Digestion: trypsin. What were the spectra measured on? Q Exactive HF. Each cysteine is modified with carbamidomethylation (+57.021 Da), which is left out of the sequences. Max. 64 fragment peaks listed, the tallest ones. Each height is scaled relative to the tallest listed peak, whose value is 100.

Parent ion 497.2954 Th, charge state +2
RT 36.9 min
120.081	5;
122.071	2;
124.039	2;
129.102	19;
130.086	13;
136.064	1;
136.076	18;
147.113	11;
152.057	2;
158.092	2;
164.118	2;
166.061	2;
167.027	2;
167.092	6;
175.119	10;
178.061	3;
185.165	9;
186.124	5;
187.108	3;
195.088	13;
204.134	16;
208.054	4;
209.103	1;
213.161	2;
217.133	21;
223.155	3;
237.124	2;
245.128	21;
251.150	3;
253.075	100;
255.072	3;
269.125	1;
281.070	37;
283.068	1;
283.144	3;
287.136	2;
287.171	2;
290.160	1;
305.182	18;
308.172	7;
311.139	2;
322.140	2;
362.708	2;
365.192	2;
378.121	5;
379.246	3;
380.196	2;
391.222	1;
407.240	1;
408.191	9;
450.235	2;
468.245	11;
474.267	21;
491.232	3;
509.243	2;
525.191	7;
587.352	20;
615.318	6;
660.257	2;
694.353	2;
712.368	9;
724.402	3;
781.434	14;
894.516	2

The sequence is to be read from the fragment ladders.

With m/z 497.2954 and charge 2+, the precursor has a neutral mass of 992.576 Da.

The y-ion series, read from the C-terminus, with a start of 19.018 (water plus a proton):
y1 175.119: +156.101 = R
y ion 474.267: +299.148 = maybe L/I + W; order not shown
y ion 587.352: +113.085 = L/I
y ion 724.402: +137.050 = H
y ion 781.434: +57.032 = G
y ion 894.516: +113.082 = L/I
Subtracting the last y ion from MH+: 99.07 = V

b series read N-terminus first; origin at a proton (1.007):
b2 213.161: +212.154 = maybe L/I + V; order not shown
b4 407.240: +194.079 = maybe G + H; order not shown

The steps fix VLGHL(299.148 Da)R, where a mass stands for residues that they leave open. Each L may be isoleucine.

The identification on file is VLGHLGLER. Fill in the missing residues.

299.148 = GLE (calculated 299.148)
Whole peptide: calculated 992.577 Da, measured 992.576.

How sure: very strong, 99%
What each peak is:
158.092	y1-NH3
175.119	y1
185.165	a2
213.161	b2
287.136	y2-NH3
362.708	y6 2+
379.246	a4
391.222	y7 2+
407.240	b4
474.267	y4
587.352	y5
724.402	y6
781.434	y7
894.516	y8